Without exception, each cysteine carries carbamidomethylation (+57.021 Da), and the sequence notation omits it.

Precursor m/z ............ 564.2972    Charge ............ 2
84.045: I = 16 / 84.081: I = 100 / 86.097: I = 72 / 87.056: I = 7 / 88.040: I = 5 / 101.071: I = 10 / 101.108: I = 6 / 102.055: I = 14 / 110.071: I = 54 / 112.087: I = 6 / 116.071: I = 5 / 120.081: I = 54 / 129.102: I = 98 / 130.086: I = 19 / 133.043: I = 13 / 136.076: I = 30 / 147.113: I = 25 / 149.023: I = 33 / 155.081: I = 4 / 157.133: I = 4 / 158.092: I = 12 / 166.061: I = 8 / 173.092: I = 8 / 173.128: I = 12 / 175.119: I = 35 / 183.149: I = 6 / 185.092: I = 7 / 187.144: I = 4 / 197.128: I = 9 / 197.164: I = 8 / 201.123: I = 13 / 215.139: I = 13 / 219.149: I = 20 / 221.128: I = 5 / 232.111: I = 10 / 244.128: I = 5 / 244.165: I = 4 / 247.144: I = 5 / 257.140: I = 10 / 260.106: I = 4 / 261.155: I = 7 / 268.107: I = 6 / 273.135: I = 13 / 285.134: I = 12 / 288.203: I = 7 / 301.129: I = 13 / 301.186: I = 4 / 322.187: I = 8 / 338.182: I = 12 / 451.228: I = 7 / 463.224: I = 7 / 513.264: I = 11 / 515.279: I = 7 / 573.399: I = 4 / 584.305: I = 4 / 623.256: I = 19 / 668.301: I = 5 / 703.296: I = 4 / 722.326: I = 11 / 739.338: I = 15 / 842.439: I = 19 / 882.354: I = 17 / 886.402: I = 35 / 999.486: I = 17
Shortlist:
1) KLFANSEYR	confident, 99%
Modified residues: none
Precursor error: +2.4 ppm
Bond coverage: 6 of 8
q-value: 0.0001
Measured neutral mass: 1126.580 Da
Labelled peaks: immonium E-18 84.045, immonium K-17 84.081, immonium L/I 86.097, immonium N 87.056, a1 101.108, immonium E 102.055, immonium R-17 112.087, immonium F 120.081, immonium Y 136.076, y1-17 158.092, y1 175.119, y2 338.182, y5 668.301, y6 739.338, y7 886.402, y8 999.486

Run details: Sample species: Schistosoma mansoni. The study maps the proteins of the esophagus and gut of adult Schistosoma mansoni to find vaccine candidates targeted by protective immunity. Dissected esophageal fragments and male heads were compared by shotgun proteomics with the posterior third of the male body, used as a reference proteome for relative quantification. Recorded for this sample: material: male head; time: adult, 45 days after mouse infection; sex: male. Protein digestion was performed with trypsin.